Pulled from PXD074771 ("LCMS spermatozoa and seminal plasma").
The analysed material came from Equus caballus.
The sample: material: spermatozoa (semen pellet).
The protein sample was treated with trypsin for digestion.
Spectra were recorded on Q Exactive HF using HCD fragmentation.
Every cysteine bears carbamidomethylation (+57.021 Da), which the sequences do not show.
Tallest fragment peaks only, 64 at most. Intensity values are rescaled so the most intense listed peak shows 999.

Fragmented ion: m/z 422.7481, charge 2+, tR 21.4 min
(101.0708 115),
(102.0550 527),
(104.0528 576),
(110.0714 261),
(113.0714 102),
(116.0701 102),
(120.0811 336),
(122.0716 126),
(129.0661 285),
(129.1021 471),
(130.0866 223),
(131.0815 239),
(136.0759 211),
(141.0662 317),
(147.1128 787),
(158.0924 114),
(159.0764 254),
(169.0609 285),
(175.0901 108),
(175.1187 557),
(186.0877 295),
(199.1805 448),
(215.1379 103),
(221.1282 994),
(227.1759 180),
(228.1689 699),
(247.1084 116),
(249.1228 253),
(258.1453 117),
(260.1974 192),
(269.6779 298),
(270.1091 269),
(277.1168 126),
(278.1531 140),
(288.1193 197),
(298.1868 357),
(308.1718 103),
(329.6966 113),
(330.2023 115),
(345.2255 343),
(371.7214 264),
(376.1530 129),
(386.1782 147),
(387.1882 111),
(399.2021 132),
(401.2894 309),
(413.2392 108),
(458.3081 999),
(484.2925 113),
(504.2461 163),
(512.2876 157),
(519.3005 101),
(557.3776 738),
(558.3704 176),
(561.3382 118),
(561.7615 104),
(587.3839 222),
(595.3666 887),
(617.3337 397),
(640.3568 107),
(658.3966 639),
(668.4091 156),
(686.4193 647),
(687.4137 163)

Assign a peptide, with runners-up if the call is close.
1) GTEVLAVR | very strong, 99%

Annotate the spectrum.
175.12 y1 | 345.23 y3 | 458.31 y4 | 557.38 y5 | 686.42 y6 | 159.08 b2 | 288.12 b3 | 387.19 b4 | 158.09 y1-NH3 | 668.41 y6-H2O | 141.07 b2-H2O | 270.11 b3-H2O | 131.08 a2 | 413.24 int. EVLA | 102.06 E immonium